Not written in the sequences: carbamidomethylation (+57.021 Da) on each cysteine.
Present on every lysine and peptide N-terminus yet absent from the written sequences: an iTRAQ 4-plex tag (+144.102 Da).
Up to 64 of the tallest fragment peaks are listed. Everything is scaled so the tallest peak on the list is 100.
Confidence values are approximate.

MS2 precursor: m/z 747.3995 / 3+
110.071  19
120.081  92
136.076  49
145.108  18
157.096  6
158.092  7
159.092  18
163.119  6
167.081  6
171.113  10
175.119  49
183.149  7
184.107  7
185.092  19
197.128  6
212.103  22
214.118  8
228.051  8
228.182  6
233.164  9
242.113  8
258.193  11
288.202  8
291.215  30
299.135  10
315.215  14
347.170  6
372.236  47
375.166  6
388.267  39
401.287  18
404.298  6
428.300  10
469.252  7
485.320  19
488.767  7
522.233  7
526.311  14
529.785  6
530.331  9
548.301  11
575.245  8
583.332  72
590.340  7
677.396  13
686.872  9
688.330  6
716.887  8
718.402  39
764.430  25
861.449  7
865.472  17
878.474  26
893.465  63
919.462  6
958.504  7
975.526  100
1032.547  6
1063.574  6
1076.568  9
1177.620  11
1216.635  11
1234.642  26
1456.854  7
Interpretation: LNPGGYFIGTTPNSFELIR (99%)
Precursor mass error: +0.3 ppm | Bonds covered: 16 of 18 | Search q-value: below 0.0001 | Protein's organism: Mus musculus
Fragment assignments:
975.526 y8
120.081 imm(F)
583.332 b5
893.465 b7
136.076 imm(Y)
175.119 y1
372.236 b2
1234.642 y11
878.474 y7
764.430 y6
212.103 int. NP
401.287 y3
145.108 whole tag
865.472 a7
526.311 b4
677.396 y5
258.193 b1
1177.620 y10
1216.635 y11-18
171.113 int. IG
299.135 int. PNS
530.331 y4
1076.568 y9
288.202 y2
575.245 int. PNSFE
522.233 int. PGGYF
861.449 y7-17
958.504 y8-17
158.092 y1-17
184.107 int. NP-28
688.330 int. PNSFEL
375.166 int. PGGY
529.785 y9-18(2+)
1063.574 b9

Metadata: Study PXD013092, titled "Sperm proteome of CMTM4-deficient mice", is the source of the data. The biological source of the sample is Mus musculus. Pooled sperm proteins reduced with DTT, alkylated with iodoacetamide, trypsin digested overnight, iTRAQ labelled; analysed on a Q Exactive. Recorded for this sample: material: sperm; itraq mix: Cmtm4 knockout and wild type. For digestion, trypsin was used. The mass spectrometer used for acquisition was Q Exactive.